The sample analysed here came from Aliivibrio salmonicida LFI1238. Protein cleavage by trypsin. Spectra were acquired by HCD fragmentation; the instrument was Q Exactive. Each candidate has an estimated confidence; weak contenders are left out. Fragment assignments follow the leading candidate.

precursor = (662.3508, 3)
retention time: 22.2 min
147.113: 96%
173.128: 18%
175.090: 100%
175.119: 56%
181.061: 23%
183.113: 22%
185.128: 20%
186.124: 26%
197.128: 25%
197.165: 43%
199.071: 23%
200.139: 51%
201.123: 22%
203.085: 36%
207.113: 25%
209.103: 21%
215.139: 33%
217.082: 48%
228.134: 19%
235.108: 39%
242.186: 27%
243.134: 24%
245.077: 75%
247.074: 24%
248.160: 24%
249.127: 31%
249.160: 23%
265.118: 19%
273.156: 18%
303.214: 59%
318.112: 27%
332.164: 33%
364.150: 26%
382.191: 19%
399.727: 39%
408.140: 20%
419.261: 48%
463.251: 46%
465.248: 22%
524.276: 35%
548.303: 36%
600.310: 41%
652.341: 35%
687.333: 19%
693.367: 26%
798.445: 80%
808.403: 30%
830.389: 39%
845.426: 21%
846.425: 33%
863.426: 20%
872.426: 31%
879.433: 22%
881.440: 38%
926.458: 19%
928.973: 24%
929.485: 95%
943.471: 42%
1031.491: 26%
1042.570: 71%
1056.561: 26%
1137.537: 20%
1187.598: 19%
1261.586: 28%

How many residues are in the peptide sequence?
Peptide length = 18 residues.

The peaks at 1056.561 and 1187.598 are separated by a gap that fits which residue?
Taking the difference yields 131.037, in agreement with methionine (M), residue mass 131.040.

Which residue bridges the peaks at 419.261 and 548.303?
The interval measures 129.042 and matches glutamate (E), residue mass 129.043.

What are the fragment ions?
147.113 [y1], 419.261 [y4], 548.303 [y5], 798.445 [y7], 399.727 [y7^2], 929.485 [y8], 465.248 [y8^2], 1042.570 [y9], 872.426 [y16^2], 928.973 [y17^2], 242.186 [b2], 830.389 [b8], 943.471 [b9], 1056.561 [b10], 1187.598 [b11], 863.426 [y16-H2O^2], 273.156 [int(SGK)], 382.191 [int(IMH)]

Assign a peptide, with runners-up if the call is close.
KIEATDDGIIMHLESGKK
Probability: 0.99

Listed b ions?
b2, b8, b9, b10 and b11.

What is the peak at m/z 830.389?
The ion b8 gives the peak at m/z 830.389; it corresponds to the first 8 residues (KIEATDDG), charge 1+.

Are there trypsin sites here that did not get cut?
2, C-terminal to K1 and K17.